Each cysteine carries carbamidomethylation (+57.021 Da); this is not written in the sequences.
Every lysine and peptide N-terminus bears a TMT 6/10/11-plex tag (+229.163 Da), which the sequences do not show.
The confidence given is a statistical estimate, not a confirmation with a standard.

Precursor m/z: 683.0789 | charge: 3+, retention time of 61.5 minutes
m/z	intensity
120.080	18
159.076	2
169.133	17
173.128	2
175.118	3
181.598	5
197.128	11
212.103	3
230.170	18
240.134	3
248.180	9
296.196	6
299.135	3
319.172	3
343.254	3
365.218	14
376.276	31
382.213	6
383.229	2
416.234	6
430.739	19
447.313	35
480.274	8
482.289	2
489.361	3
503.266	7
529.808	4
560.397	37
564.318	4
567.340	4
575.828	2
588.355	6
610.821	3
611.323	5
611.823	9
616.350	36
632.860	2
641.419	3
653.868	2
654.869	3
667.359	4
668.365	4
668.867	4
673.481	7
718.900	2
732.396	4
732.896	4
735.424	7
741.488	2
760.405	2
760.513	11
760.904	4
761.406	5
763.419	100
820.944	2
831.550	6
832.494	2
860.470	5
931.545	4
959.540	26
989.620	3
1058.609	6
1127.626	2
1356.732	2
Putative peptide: ADSLFPVVSAASIIAK (prob. 0.99)
PTMs: only the fixed ones | Theoretical neutral mass: 2046.2131 Da | Precursor error: +0.9 ppm | Bond coverage: 13 of 15 | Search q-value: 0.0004
Annotated peaks: 376.276: y1 | 447.313: y2 | 560.397: y3 | 673.481: y4 | 760.513: y5 | 831.550: y6 | 989.620: y8 | 416.234: b2 | 503.266: b3 | 616.350: b4 | 763.419: b5 | 860.470: b6 | 959.540: b7 | 1058.609: b8 | 1127.626: b9-H2O | 1356.732: b12-H2O | 588.355: a4 | 735.424: a5 | 931.545: a7 | 159.076: internal-SA | 169.133: internal-PV-CO | 197.128: internal-PV | 296.196: internal-PVV | 383.229: internal-PVVS | 120.080: immonium F | 230.170: tag ion

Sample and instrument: The sample under study is from Rattus norvegicus. The sample: material: whole brain. The peptides come from proteins digested with trypsin. Acquired on Orbitrap Fusion with HCD.